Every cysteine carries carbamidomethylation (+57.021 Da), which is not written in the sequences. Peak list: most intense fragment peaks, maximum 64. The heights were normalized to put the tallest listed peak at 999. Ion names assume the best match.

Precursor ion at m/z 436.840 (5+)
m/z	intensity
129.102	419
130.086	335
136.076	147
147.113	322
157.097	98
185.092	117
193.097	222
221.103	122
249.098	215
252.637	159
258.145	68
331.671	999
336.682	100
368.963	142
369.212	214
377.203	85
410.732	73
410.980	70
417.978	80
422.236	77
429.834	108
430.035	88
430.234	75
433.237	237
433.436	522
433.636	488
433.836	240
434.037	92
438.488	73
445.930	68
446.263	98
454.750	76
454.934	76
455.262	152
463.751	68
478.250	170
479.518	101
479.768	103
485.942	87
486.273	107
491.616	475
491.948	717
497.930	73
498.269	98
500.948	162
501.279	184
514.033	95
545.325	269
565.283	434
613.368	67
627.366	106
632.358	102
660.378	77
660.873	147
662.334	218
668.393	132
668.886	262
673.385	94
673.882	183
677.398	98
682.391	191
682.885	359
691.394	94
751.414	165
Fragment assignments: y1-H2O (129.102) | y1-NH3 (130.086) | y1 (147.113) | internal PS-CO (157.097) | internal PS (185.092) | b2-NH3 (249.098) | b4-NH3²⁺ (252.637) | y2-H2O (258.145) | y6²⁺ (331.671) | b6-NH3²⁺ (336.682) | y3 (377.203) | y11³⁺ (433.237) | precursor-NH3⁵⁺ (433.436) | precursor-NH3⁵⁺ M+1 (433.636) | precursor-NH3⁵⁺ M+2 (433.836) | precursor-NH3⁵⁺ M+3 (434.037) | y4 (478.250) | y13³⁺ (497.930) | y13³⁺ M+1 (498.269) | y5 (565.283) | b11-NH3²⁺ (632.358) | y6 (662.334) | b12-H2O²⁺ (682.391) | b12-NH3²⁺ (682.885) | b12²⁺ (691.394) | b13-NH3²⁺ (751.414)
Possible identities:
  QHVRPAPPRLQTHPSTTEK (90%)
Molecular formula: C94H154N32O28; Calculated mass: 2179.1610 Da; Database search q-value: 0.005; Precursor neutral mass: 2179.164 Da; Order taken from the database: Q1-A6, R9-T12, T17-E18

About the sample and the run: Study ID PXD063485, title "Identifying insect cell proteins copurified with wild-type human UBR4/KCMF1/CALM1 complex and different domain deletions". The biological source of the sample is Trichoplusia ni. Conditions of this sample: strain: High Five cells; material: purified recombinant human UBR4/KCMF1/CALM1 complex with copurified insect proteins; extract: HisTrap affinity and size-exclusion purification. Digestion: trypsin. Fragmentation: HCD; instrument: Orbitrap Exploris 480.